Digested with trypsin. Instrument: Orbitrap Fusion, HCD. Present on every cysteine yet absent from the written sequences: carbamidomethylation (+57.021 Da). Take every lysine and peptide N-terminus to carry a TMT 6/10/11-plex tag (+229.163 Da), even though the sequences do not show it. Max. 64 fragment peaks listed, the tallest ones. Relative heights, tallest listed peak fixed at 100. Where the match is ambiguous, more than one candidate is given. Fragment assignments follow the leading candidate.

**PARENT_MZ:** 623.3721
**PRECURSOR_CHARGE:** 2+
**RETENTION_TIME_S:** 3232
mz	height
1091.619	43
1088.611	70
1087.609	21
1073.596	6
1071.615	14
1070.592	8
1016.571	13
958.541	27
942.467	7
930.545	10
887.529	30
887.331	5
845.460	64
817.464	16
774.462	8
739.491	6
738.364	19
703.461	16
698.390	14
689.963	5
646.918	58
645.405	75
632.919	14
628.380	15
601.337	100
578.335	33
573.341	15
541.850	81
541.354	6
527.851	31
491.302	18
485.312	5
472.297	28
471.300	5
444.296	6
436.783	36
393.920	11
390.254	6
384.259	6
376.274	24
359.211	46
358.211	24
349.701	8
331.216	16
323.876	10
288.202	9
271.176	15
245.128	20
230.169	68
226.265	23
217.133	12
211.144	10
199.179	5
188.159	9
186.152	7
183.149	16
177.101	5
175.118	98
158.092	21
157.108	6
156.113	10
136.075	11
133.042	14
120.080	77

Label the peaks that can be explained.
y1 = 175.118, y2 = 288.202, y5 = 645.405, y7 = 887.529, b1 = 359.211, b2 = 472.297, b3 = 601.337, b4 = 698.390, b5 = 845.460, b6 = 958.541, b7 = 1071.615, y1-H2O = 157.108, y1-NH3 = 158.092, y2-NH3 = 271.176, y3-NH3 = 384.259, y5-NH3 = 628.380, a1 = 331.216, a2 = 444.296, a3 = 573.341, a5 = 817.464, a6 = 930.545, PF-CO internal = 217.133, PF internal = 245.128, PFL internal = 358.211, imm. F = 120.080, intact tag = 230.169

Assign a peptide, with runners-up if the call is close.
ELEPFLLR
Posterior probability: 99%

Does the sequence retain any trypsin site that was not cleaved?
No missed cleavages.

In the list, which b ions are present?
b1, b2, b3, b4, b5, b6 and b7.

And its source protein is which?
Chromodomain-helicase-DNA-binding protein 1 (CHD1, O14646), residues 689 to 696.

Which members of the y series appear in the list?
y1, y2, y5 and y7.